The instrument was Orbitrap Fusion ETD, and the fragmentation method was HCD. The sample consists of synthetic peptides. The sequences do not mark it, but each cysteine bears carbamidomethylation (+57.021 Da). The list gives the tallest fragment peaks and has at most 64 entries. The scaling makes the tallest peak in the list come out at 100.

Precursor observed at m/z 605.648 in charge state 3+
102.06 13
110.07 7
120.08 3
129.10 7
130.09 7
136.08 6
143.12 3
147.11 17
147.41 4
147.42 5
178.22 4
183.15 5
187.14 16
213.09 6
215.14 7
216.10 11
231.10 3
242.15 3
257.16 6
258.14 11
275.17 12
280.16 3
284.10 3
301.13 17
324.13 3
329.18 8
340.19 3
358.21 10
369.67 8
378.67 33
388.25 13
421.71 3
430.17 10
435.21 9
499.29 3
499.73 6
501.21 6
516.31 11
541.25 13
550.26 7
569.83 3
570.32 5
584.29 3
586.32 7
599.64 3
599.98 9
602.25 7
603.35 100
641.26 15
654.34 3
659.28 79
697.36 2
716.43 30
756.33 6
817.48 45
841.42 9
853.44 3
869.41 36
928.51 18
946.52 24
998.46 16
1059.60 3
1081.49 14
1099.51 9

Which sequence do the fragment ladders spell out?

The neutral mass calculated from the precursor m/z 605.648 and charge 3+ is 1813.922 Da.

The y series is read from the C-terminus and starts from water plus a proton (19.018):
y1 147.11: +128.09 = K
y2 275.17: +128.06 = Q
y3 388.25: +113.08 = L/I
y4 516.31: +128.06 = Q
y5 603.35: +87.04 = S
y6 716.43: +113.08 = L/I
y7 817.48: +101.05 = T
y8 946.52: +129.04 = E
y9 1059.60: +113.08 = L/I
Beyond the last y ion, up to the whole peptide (MH+): 755.33 = an unread stretch

We read the b series from the N-terminus, starting from a proton (1.007):
b2 301.13: +300.12 = a gap that could be H + Y, or N + W
b3 430.17: +129.04 = E
b4 501.21: +71.04 = A
b5 602.25: +101.04 = T
b6 659.28: +57.03 = G
b7 756.33: +97.05 = P
b8 869.41: +113.08 = L/I
b9 998.46: +129.05 = E
b10 1099.51: +101.05 = T

Partial sequence: [300.12 Da]EATGPLETLSQLQK. Read L as L or I.

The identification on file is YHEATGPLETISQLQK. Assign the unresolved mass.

YH accounts for the 300.12 gap (calc. 300.122).
Total: 1813.921 Da calculated, 1813.922 Da from the precursor.

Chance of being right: 99%
Interpreted peaks:
y5 603.35
b6 659.28
y7 817.48
b8 869.41
b7++ 378.67
y6 716.43
y8 946.52
y8-H2O 928.51
b2 301.13
y1 147.11
int(TI-CO) 187.14
b9 998.46
b6-H2O 641.26
b10-H2O 1081.49
y3 388.25
b10-H2O++ 541.25
E immonium 102.06
y2 275.17
y4 516.31
y2-NH3 258.14
int(SQ) 216.10
b3 430.17
b8++ 435.21
b10 1099.51
precursor-NH3+++ 599.98
a8 841.42
int(ISQ) 329.18
b7-H2O++ 369.67
y1-NH3 130.09
int(TI) 215.14
y5-NH3 586.32
b5 602.25
y1-H2O 129.10
H immonium 110.07
b10++ 550.26
b4 501.21
b9++ 499.73
int(ET-H2O) 213.09
Y immonium 136.08
y2-H2O 257.16
b7 756.33
y10-NH3++ 570.32
y9 1059.60
int(ET) 231.10
precursor-H2O+++ 599.64
y10-H2O++ 569.83
int(PLE) 340.19
int(QL) 242.15
y4-NH3 499.29